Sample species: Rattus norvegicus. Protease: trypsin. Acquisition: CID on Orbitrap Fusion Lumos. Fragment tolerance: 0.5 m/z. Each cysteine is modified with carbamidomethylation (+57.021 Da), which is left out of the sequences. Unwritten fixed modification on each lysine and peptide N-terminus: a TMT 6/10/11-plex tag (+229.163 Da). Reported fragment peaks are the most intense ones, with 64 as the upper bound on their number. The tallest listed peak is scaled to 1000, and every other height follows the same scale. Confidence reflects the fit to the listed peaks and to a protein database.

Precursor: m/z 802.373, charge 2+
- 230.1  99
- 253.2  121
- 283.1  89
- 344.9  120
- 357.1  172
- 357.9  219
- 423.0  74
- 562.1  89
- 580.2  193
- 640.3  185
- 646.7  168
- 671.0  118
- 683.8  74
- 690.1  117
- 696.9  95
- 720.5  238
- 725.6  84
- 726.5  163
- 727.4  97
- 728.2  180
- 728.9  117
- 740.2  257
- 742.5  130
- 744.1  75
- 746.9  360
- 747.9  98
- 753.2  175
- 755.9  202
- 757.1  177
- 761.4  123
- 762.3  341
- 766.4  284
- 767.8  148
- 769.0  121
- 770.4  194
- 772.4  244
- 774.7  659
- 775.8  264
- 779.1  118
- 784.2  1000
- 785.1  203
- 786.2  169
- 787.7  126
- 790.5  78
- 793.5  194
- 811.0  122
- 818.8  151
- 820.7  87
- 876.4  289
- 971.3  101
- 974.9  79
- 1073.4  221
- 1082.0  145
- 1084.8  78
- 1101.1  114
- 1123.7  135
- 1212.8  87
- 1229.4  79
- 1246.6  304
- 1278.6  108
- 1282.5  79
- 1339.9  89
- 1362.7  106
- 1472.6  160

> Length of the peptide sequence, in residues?
A total of 13 residues.

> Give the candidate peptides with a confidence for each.
QPGTDGEGEEEAR
Est. probability: 95%

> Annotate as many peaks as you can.
- 357.1: y3-H2O
- 357.9: b1 or y3-NH3
- 690.1: y6
- 728.2: b5
- 793.5: parent-H2O++
- 876.4: y8
- 971.3: b8
- 1246.6: y12